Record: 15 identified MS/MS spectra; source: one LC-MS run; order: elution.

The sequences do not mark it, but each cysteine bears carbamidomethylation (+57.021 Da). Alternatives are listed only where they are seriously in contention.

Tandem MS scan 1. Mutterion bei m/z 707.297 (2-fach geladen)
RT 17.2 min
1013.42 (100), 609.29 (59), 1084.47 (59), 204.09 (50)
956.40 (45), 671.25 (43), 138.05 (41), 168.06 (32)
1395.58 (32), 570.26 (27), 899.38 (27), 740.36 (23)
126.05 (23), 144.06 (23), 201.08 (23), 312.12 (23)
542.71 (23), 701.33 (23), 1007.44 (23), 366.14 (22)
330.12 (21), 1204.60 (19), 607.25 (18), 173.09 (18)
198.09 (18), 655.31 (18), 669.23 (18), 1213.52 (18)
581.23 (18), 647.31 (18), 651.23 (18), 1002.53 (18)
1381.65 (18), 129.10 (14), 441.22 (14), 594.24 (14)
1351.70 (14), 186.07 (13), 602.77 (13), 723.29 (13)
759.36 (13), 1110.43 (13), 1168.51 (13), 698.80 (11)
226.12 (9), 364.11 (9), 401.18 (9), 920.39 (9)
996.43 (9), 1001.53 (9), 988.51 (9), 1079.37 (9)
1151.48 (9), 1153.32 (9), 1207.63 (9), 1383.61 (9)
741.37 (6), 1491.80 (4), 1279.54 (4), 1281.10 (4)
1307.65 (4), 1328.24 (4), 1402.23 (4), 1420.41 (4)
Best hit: EAEAGGDDVEHER
Conf.: very strong
Next best: none in contention
Monoisotopic mass: 1412.5804 Da | Share of listed intensity explained: 29% | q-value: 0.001
Fragment assignments: 441.22 y3+, 570.26 y4+, 899.38 y7+, 956.40 y8+, 1013.42 y9+, 1084.47 y10+, 1213.52 y11+, 607.25 y11++, 1110.43 b11+, 312.12 b3-H2O+, 173.09 a2+

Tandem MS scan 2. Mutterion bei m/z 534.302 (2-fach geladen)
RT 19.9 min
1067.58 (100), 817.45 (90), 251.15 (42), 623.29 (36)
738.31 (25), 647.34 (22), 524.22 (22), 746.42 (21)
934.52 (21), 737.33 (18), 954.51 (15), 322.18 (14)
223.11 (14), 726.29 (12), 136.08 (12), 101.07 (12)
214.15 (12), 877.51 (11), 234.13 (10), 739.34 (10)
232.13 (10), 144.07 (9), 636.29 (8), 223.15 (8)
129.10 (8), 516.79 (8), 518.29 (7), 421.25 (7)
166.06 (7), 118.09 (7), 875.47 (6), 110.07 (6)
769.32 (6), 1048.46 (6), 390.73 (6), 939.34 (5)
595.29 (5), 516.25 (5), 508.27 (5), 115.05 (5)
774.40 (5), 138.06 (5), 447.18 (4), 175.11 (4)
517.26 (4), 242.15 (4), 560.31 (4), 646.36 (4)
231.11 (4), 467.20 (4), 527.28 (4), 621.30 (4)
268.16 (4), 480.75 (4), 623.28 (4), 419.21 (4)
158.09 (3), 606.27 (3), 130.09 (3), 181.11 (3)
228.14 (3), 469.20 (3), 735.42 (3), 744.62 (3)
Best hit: LHAVSQVSAR
Conf.: very strong
Next best: none in contention
Monoisotopic mass: 1066.5883 Da | Share of listed intensity explained: 34% | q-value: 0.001 | Protein: Lipoprotein (A0A1Z5KX70)
Fragment assignments: 560.31 y5+, 647.34 y6+, 746.42 y7+, 817.45 y8+, 954.51 y9+, 251.15 b2+, 322.18 b3+, 421.25 b4+, 735.42 b7+, 158.09 y1-NH3+, 875.47 b9-H2O+, 223.15 a2+, 101.07 immonium Q, 110.07 immonium H

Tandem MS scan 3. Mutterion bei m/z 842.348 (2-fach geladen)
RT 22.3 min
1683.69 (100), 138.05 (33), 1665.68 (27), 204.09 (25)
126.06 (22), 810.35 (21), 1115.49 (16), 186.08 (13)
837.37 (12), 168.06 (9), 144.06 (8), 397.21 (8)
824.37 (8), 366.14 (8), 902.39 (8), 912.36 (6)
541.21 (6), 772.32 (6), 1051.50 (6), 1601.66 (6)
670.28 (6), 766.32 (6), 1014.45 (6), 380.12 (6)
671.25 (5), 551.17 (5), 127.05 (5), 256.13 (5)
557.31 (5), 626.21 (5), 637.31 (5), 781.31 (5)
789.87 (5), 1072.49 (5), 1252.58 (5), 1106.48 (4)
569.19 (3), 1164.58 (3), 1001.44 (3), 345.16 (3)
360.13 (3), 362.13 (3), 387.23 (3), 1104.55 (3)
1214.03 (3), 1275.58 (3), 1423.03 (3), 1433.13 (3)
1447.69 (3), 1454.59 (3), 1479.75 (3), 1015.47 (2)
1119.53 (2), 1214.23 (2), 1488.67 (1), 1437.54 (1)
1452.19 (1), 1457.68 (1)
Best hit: NDDSHTLEAEM[+15.9949]SYR
Conf.: strong
Next best: none in contention
Monoisotopic mass: 1682.6842 Da | Share of listed intensity explained: 13% | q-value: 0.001 | Protein: TSGP4 (M9W8K9)
Fragment assignments: 772.32 y6+, 1014.45 y8+, 1115.49 y9+, 670.28 y11++, 1454.59 y12+, 569.19 b5+, 912.36 b8+, 1051.50 y9-CH4SO+, 1275.58 y11-CH4SO+, 551.17 b5-H2O+

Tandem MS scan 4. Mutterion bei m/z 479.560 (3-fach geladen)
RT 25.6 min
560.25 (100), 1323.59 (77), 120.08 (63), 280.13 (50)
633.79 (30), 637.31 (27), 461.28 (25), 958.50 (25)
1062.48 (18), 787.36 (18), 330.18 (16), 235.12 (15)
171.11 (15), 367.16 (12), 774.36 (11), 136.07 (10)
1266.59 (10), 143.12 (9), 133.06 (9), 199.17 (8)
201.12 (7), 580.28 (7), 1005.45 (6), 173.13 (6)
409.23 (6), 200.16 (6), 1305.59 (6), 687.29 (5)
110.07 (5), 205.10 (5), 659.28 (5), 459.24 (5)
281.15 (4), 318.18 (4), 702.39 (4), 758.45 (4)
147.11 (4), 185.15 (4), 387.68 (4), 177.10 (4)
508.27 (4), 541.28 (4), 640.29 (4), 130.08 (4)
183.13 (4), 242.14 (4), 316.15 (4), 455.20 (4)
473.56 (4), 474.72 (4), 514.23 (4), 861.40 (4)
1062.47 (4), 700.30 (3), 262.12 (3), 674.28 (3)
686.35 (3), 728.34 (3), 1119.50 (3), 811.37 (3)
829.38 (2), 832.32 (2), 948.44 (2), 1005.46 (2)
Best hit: LGFGGGSSHGSGFNR
Conf.: very strong
Next best: none in contention
Monoisotopic mass: 1435.6593 Da | Share of listed intensity explained: 53% | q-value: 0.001 | Protein: Glycine proline-rich secreted protein (A0A1Z5LA48)
Fragment assignments: 580.28 y5+, 637.31 y6+, 774.36 y7+, 387.68 y7++, 861.40 y8+, 948.44 y9+, 474.72 y9++, 1005.45 y10+, 1062.47 y11+, 1119.50 y12+, 560.25 y12++, 633.79 y13++, 1323.59 y14+, 171.11 b2+, 318.18 b3+, 1305.59 y14-H2O+, 143.12 a2+, 473.56 precursor-H2O+++, 262.12 internal-FN, 110.07 immonium H, 120.08 immonium F

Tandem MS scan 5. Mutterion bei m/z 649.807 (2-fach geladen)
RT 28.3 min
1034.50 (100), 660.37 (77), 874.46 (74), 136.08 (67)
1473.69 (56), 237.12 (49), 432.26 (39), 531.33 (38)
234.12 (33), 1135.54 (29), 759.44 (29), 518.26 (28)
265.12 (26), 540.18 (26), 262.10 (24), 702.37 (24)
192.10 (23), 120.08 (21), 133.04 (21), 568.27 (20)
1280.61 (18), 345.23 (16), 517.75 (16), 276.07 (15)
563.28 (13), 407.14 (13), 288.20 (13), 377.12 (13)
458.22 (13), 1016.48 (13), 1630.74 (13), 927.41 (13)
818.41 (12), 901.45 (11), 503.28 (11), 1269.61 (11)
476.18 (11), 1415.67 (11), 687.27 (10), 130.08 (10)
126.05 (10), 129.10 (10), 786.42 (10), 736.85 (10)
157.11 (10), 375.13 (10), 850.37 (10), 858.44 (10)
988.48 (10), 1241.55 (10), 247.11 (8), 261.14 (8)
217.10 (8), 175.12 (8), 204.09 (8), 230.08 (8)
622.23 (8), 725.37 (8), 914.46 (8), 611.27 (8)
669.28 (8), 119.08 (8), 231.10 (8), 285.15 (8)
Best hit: YTCDVEVSGLR
Conf.: very strong
Next best: none in contention
Monoisotopic mass: 1297.5973 Da | Share of listed intensity explained: 56% | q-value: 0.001
Fragment assignments: 288.20 y2+, 345.23 y3+, 432.26 y4+, 531.33 y5+, 660.37 y6+, 759.44 y7+, 874.46 y8+, 1034.50 y9+, 517.75 y9++, 1135.54 y10+, 568.27 y10++, 265.12 b2+, 540.18 b4+, 157.11 y1-H2O+, 1016.48 y9-H2O+, 247.11 b2-H2O+, 407.14 b3-H2O+, 237.12 a2+, 375.13 internal-CDV, 377.12 internal-TCD, 476.18 internal-TCDV, 133.04 immonium C(cam), 136.08 immonium Y

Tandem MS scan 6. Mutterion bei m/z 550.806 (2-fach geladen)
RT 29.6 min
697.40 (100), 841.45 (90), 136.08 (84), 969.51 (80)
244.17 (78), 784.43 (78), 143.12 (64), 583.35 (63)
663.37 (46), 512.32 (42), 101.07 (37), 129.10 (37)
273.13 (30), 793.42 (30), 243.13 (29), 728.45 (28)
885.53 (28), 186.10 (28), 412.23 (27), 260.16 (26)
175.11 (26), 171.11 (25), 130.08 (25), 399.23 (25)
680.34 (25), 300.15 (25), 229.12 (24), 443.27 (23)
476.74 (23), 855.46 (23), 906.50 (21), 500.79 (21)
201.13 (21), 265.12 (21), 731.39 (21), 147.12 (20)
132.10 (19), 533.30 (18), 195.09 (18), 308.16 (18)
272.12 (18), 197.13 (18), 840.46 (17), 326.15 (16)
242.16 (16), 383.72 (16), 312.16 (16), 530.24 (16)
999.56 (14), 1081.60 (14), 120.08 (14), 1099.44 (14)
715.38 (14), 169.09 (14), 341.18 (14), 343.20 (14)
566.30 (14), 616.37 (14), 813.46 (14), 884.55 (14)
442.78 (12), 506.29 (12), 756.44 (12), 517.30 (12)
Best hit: RIEIANSGQL
Conf.: very strong
Next best: none in contention
Monoisotopic mass: 1099.5986 Da | Share of listed intensity explained: 39% | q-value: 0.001 | Protein: Peptidyl-prolyl cis-trans isomerase (A0A1Z5KXX2)
Fragment assignments: 132.10 y1+, 260.16 y2+, 399.23 b3+, 512.32 b4+, 583.35 b5+, 697.40 b6+, 784.43 b7+, 841.45 b8+, 969.51 b9+, 243.13 y2-NH3+, 300.15 y3-NH3+, 383.72 b7-H2O++, 412.23 b8-H2O++, 476.74 b9-NH3++, 756.44 a7+, 813.46 a8+, 101.07 immonium Q

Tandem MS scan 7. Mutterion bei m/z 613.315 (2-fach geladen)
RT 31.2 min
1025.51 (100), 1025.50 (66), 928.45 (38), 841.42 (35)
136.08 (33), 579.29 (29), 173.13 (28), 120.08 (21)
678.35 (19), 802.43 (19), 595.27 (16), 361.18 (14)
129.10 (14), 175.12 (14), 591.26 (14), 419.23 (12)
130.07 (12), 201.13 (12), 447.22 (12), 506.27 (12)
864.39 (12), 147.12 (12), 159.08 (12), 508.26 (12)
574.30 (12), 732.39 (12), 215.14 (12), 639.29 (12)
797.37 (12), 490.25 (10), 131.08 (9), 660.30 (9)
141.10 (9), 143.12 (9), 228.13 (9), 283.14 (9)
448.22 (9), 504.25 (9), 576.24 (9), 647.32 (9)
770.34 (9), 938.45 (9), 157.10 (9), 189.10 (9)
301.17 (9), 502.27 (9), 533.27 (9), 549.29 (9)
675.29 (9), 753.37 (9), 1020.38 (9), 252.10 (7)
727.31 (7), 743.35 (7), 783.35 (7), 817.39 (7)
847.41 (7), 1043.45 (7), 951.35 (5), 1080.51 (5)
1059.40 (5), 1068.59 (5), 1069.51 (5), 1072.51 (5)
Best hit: VTPSYVAFGER
Conf.: very strong
Next best: none in contention
Monoisotopic mass: 1224.6139 Da | Share of listed intensity explained: 41% | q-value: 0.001
Fragment assignments: 175.12 y1+, 361.18 y3+, 579.29 y5+, 678.35 y6+, 841.42 y7+, 928.45 y8+, 1025.51 y9+, 201.13 b2+, 490.25 y4-H2O+, 504.25 y9-H2O++, 173.13 a2+, 447.22 internal-PSYV, 120.08 immonium F, 136.08 immonium Y

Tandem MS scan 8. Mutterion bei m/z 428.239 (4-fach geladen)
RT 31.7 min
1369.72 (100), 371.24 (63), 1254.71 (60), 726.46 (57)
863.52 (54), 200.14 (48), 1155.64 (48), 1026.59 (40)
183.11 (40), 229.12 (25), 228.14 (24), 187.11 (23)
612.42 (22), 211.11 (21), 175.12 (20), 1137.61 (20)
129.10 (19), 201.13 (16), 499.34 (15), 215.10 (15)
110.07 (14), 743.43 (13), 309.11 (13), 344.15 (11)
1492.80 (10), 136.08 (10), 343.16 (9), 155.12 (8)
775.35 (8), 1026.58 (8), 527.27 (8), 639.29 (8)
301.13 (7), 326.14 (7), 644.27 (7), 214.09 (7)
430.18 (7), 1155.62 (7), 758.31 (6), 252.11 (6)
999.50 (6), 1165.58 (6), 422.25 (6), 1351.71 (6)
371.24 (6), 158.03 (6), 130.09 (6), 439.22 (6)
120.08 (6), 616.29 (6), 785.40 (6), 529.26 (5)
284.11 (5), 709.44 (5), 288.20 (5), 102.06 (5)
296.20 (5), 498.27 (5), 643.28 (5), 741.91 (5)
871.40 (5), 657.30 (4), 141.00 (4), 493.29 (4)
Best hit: LNLDVEYHNLKPVR
Conf.: very strong
Next best: none in contention
Monoisotopic mass: 1708.9261 Da | Share of listed intensity explained: 63% | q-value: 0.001
Fragment assignments: 175.12 y1+, 371.24 y3+, 499.34 y4+, 612.42 y5+, 726.46 y6+, 863.52 y7+, 1026.59 y8+, 1155.62 y9+, 1254.71 y10+, 1369.72 y11+, 741.91 y12++, 228.14 b2+, 709.44 y6-NH3+, 1137.61 y9-H2O+, 1351.71 y11-H2O+, 211.11 b2-NH3+, 439.22 b4-NH3+, 200.14 a2+, 252.11 internal-HN, 301.13 internal-YH, 326.14 internal-DVE-H2O, 343.16 internal-NLD, 344.15 internal-DVE, 493.29 internal-HNLK, 102.06 immonium E, 110.07 immonium H, 136.08 immonium Y

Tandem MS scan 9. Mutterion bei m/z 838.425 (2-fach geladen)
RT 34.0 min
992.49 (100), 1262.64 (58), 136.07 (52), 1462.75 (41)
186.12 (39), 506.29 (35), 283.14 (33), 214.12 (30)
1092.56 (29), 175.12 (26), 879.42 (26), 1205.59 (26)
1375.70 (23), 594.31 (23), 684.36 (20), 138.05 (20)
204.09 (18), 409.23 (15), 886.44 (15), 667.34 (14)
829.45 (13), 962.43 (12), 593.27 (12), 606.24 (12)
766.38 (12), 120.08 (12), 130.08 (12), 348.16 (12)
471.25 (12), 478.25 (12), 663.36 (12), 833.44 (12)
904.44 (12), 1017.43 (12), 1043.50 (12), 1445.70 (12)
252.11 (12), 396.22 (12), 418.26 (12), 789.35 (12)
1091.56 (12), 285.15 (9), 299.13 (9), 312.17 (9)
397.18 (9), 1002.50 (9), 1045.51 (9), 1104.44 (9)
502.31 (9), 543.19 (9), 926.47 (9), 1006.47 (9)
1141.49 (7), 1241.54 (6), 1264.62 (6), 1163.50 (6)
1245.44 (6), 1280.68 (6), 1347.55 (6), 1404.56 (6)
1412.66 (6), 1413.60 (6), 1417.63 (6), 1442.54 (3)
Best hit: NVSLGNVINATDETTK
Conf.: very strong
Next best: none in contention
Monoisotopic mass: 1674.8424 Da | Share of listed intensity explained: 43% | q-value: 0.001 | Protein: Dipeptidyl peptidase 3 (A0A1Z5KXK6)
Fragment assignments: 478.25 y4+, 593.27 y5+, 879.42 y8+, 992.49 y9+, 1091.56 y10+, 1205.59 y11+, 1262.64 y12+, 1375.70 y13+, 1462.75 y14+, 471.25 b5+, 684.36 b7+, 1445.70 y14-NH3+, 283.14 b3-H2O+, 396.22 b4-H2O+, 667.34 b7-NH3+, 186.12 a2+

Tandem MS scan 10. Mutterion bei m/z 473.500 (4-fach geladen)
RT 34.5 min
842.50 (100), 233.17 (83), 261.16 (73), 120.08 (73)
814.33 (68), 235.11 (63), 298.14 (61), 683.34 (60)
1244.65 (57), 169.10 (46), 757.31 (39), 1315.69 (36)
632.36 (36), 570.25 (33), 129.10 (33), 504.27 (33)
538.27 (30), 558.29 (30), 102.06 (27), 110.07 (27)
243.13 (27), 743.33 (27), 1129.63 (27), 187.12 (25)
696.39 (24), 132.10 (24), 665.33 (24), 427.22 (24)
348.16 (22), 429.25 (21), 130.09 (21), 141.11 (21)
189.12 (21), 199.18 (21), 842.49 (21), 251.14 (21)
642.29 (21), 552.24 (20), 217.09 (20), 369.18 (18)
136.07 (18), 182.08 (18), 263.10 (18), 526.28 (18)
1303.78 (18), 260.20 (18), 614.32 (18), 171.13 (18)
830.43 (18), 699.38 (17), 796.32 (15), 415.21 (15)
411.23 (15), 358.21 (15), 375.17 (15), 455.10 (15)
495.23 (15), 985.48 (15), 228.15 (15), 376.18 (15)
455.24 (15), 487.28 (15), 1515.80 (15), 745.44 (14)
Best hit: LFPAEADGTFPIKDELK
Conf.: very strong
Next best: none in contention
Monoisotopic mass: 1889.9775 Da | Share of listed intensity explained: 41% | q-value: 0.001 | Protein: Vitellogenin-1 (A0A1Z5LIL2)
Fragment assignments: 260.20 y2+, 504.27 y4+, 632.36 y5+, 745.44 y6+, 842.50 y7+, 261.16 b2+, 358.21 b3+, 429.25 b4+, 558.29 b5+, 129.10 y1-H2O+, 130.09 y1-NH3+, 1129.63 y10-H2O+, 1244.65 y11-H2O+, 1315.69 y12-H2O+, 233.17 a2+, 298.14 internal-PAE, 369.18 internal-PAEA, 120.08 immonium F

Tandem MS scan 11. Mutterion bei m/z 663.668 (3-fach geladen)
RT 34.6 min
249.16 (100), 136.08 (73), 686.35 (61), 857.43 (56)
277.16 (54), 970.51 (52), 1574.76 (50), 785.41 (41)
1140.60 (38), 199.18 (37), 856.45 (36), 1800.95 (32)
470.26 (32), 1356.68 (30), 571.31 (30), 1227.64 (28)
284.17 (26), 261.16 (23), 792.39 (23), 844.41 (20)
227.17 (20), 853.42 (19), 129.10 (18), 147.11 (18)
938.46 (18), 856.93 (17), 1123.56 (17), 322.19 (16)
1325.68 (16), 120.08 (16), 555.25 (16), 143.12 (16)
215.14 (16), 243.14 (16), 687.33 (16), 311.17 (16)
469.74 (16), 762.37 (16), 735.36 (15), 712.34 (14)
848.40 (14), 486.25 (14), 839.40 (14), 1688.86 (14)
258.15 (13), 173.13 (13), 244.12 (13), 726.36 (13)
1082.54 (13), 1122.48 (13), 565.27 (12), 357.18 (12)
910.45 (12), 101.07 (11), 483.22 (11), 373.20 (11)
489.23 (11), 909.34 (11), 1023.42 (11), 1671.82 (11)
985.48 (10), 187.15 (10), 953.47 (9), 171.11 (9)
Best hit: YLEGGIESGLNAVDTSVHK
Conf.: very strong
Next best: none in contention
Monoisotopic mass: 1987.9851 Da | Share of listed intensity explained: 50% | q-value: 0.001 | Protein: Sulfatase 1A (A0A1Z5L0G8)
Fragment assignments: 147.11 y1+, 284.17 y2+, 571.31 y5+, 686.35 y6+, 785.41 y7+, 856.45 y8+, 970.51 y9+, 1140.60 y11+, 1227.64 y12+, 1356.68 y13+, 792.39 y16++, 856.93 y17++, 277.16 b2+, 762.37 b7+, 129.10 y1-H2O+, 953.47 y9-NH3+, 1123.56 y11-NH3+, 848.40 y17-NH3++, 249.16 a2+, 143.12 internal-GI-CO, 171.11 internal-GI, 136.08 immonium Y

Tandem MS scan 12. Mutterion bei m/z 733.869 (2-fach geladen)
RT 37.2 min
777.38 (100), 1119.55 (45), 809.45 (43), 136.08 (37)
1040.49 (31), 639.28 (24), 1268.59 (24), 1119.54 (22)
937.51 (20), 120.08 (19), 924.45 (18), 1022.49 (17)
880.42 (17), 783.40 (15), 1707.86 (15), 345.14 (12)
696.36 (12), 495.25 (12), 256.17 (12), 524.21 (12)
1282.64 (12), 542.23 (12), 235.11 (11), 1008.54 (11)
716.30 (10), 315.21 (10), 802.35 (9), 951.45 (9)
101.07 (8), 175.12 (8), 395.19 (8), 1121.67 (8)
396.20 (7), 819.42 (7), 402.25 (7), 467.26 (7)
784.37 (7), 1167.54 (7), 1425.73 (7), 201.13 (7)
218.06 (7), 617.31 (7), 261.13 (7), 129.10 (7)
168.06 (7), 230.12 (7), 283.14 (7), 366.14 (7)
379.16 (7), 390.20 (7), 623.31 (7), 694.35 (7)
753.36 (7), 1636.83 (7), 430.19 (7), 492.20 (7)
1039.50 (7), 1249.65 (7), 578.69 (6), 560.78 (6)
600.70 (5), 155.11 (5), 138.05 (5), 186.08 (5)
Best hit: FSLPAAQLDEYGR
Conf.: very strong
Next best: none in contention
Monoisotopic mass: 1465.7201 Da | Share of listed intensity explained: 20% | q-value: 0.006
Fragment assignments: 175.12 y1+, 639.28 y5+, 880.42 y7+, 951.45 y8+, 1022.49 y9+, 1119.54 y10+, 235.11 b2+, 120.08 immonium F, 136.08 immonium Y

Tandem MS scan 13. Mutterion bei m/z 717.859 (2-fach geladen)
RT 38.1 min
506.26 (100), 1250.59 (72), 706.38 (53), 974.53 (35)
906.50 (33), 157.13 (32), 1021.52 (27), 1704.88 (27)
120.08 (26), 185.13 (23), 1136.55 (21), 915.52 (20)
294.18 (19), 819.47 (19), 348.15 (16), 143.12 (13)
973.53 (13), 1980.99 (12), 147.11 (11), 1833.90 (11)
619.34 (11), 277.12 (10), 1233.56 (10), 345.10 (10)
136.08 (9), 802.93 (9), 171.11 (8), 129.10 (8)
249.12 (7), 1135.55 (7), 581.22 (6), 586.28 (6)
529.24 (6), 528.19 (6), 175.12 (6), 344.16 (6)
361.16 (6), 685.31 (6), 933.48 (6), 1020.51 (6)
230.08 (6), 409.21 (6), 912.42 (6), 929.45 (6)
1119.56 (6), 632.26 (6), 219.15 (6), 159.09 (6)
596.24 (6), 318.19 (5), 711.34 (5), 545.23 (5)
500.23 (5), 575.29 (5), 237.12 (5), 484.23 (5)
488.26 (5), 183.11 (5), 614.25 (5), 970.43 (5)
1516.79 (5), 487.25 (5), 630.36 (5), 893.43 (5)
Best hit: ALNDDSLSLPDFK
Conf.: very strong
Next best: none in contention
Monoisotopic mass: 1433.7038 Da | Share of listed intensity explained: 59% | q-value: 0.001
Fragment assignments: 147.11 y1+, 294.18 y2+, 409.21 y3+, 506.26 y4+, 619.34 y5+, 706.38 y6+, 819.47 y7+, 906.50 y8+, 1021.52 y9+, 1136.55 y10+, 1250.59 y11+, 185.13 b2+, 929.45 b9+, 129.10 y1-H2O+, 488.26 y4-H2O+, 1233.56 y11-NH3+, 711.34 b7-H2O+, 912.42 b9-NH3+, 157.13 a2+, 230.08 internal-ND, 345.10 internal-NDD, 120.08 immonium F

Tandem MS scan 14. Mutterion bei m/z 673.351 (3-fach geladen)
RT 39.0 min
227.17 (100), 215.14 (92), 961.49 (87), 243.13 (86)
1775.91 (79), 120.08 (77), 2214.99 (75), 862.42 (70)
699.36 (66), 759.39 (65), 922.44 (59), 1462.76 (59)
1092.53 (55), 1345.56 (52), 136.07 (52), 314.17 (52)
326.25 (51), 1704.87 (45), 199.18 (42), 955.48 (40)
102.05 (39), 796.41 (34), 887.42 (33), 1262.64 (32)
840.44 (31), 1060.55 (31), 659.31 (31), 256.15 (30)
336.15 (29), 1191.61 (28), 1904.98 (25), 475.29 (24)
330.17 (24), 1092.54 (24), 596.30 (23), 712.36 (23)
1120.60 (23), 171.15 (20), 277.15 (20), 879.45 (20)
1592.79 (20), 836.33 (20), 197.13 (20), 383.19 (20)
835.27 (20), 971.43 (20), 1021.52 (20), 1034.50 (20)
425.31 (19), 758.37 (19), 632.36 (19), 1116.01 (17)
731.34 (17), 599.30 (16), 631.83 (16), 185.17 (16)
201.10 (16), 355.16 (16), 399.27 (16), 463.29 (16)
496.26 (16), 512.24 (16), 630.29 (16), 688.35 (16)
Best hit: LEALESLAVHDGALTHWR
Conf.: very strong
Next best: none in contention
Monoisotopic mass: 2017.0381 Da | Share of listed intensity explained: 35% | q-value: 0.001 | Protein: TEP1-F (Q8IT76)
Fragment assignments: 599.30 y4+, 840.44 y7+, 955.48 y8+, 1092.53 y9+, 1191.61 y10+, 596.30 y10++, 1262.64 y11+, 631.83 y11++, 1462.76 y13+, 796.41 y14++, 1704.87 y15+, 1775.91 y16+, 1904.98 y17+, 243.13 b2+, 314.17 b3+, 879.45 y16-H2O++, 215.14 a2+, 330.17 internal-LES, 102.05 immonium E

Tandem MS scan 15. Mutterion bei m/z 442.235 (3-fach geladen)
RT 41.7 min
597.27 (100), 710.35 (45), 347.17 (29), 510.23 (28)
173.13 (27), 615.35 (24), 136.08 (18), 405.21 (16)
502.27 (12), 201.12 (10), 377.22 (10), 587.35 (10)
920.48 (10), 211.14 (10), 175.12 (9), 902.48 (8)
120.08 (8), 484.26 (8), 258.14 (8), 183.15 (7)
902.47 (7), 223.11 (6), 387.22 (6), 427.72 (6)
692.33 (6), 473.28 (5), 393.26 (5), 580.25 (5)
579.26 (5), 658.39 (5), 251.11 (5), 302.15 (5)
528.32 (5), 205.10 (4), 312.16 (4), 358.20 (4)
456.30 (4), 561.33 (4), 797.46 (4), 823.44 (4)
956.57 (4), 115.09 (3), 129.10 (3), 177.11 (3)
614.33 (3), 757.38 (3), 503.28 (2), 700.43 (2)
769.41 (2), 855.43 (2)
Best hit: TVGFPLLSYGDR
Conf.: very strong
Next best: none in contention
Monoisotopic mass: 1323.6823 Da | Share of listed intensity explained: 80% | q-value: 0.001 | Protein: Serpin-2 (A0A1Z5LA30)
Fragment assignments: 175.12 y1+, 347.17 y3+, 510.23 y4+, 597.27 y5+, 710.35 y6+, 823.44 y7+, 920.48 y8+, 201.12 b2+, 258.14 b3+, 405.21 b4+, 502.27 b5+, 615.35 b6+, 579.26 y5-H2O+, 692.33 y6-H2O+, 902.47 y8-H2O+, 484.26 b5-H2O+, 797.46 b8-H2O+, 173.13 a2+, 377.22 a4+, 587.35 a6+, 183.15 internal-PL-CO, 211.14 internal-PL, 302.15 internal-GFP, 120.08 immonium F, 136.08 immonium Y

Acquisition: The material is from Ornithodoros moubata. Sample details: material: saliva; time: adult. Enzyme: trypsin. Acquisition instrument: TripleTOF 6600.